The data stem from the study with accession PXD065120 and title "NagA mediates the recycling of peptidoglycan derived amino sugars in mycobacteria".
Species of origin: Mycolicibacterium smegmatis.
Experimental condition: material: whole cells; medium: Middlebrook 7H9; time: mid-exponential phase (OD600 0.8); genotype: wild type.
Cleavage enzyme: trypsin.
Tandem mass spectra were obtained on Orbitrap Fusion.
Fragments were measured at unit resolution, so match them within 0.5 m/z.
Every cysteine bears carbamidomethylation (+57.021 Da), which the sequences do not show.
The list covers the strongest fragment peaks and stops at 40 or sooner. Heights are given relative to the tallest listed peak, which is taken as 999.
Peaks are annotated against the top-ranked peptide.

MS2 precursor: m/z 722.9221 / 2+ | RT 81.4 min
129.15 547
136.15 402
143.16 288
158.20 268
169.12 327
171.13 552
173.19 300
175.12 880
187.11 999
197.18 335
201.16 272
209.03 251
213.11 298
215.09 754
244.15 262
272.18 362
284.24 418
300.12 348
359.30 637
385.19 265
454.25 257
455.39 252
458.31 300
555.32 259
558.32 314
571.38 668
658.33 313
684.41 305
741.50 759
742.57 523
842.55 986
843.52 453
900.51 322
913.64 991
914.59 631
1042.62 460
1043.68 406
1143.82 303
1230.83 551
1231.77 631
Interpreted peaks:
- y1, 175.12
- y3, 359.30
- y4, 458.31
- y5, 571.38
- y6, 684.41
- y7, 741.50
- y8, 842.55
- y9, 913.64
- y10, 1042.62
- y11, 1143.82
- y12, 1230.83
- b2, 215.09
- y1-NH3, 158.20
- b2-H2O, 197.18
- b3-H2O, 284.24
- b4-H2O, 385.19
- a2, 187.11
- y8 isotope, 843.52
- y9 isotope, 914.59
Putative IDs:
1. LTSTEATGILVALR 0.99
Elemental formula: C63H113N17O21; Precursor error: -0.0 ppm; Matched intensity: 59%; Bonds covered: 11 of 13; Protein match: Transcriptional regulator-like protein (MSMEI_3798, I7GAS5); Protein's organism: Mycolicibacterium smegmatis; Observed mass: 1443.830 Da; Order not shown by the fragments: L1-T2, A12-L13